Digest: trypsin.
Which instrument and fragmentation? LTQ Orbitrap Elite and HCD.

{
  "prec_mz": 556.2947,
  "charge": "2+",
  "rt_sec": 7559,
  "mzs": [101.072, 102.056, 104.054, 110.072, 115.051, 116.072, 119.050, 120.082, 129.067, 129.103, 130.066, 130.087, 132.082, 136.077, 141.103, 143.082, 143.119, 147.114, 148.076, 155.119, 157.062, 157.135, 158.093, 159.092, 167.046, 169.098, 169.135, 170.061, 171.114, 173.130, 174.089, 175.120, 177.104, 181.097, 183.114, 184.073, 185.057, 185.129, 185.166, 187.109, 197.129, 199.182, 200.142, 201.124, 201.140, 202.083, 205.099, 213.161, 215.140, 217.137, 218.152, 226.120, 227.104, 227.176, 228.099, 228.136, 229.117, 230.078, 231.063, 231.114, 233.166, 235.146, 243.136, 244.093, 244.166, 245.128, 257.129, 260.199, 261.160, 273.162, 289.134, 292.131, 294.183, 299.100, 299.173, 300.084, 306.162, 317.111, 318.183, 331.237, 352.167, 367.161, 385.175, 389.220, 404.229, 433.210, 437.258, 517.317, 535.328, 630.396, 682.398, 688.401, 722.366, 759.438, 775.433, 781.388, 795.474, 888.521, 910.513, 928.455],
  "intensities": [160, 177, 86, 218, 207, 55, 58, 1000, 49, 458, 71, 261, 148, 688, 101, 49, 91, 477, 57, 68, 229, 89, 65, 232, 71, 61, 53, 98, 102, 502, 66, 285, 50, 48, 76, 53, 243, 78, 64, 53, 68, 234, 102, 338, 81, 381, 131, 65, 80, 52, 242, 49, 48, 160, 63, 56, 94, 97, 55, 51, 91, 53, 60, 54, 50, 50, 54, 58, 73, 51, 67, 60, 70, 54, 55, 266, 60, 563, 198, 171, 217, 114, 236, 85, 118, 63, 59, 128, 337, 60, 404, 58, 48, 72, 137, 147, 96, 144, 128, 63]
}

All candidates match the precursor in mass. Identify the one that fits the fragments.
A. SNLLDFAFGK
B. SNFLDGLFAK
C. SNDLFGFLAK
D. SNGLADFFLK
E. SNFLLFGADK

Option C.

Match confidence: 0.99
Peak labels: 120.082 -> imm. F, 129.103 -> y1-H2O, 130.087 -> y1-NH3, 147.114 -> y1, 174.089 -> a2, 184.073 -> b2-H2O, 185.057 -> b2-NH3, 200.142 -> y2-H2O, 201.124 -> y2-NH3, 202.083 -> b2, 218.152 -> y2, 299.100 -> b3-H2O, 300.084 -> b3-NH3, 317.111 -> b3, 318.183 -> internal-LFG, 331.237 -> y3, 352.167 -> internal-FGF, 389.220 -> internal-GFLA, 433.210 -> internal-DLFG, 535.328 -> y5, 682.398 -> y6, 910.513 -> y8